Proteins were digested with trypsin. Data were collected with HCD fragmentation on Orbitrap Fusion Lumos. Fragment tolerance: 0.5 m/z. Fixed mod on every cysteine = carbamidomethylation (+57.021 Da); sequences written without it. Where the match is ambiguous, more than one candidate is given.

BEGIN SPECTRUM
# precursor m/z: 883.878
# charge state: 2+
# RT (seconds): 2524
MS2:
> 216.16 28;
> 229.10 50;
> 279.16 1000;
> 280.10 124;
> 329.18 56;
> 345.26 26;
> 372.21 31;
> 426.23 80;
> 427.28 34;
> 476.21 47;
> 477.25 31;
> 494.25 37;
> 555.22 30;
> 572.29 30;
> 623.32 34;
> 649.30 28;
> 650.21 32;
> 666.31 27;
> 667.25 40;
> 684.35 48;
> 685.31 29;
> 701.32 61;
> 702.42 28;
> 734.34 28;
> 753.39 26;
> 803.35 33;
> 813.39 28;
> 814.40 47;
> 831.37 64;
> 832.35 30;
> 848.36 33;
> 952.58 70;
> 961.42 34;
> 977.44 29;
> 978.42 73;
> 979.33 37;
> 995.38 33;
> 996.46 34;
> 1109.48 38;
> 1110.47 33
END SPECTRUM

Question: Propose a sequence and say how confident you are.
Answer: NNTNQEFFMNTFPY - 0.99

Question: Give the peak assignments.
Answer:
y2	279.16
b2	229.10
b5	572.29
b6	701.32
b7	848.36
b8	995.38
y5-H2O	623.32
b5-NH3	555.22
b6-NH3	684.35
b7-NH3	831.37
b8-H2O	977.44
b8-NH3	978.42
b9-NH3	1109.48
y3 or b4-H2O	426.23
b6 isotope	702.42
b7-NH3 isotope	832.35
b8-NH3 isotope	979.33
b9-NH3 isotope	1110.47

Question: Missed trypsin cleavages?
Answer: Missed sites: 0.

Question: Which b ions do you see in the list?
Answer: b2, b5, b6, b7 and b8.

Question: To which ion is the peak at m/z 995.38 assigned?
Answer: The peak at m/z 995.38 is assigned to b8, which represents the first 8 residues (NNTNQEFF), charge 1+.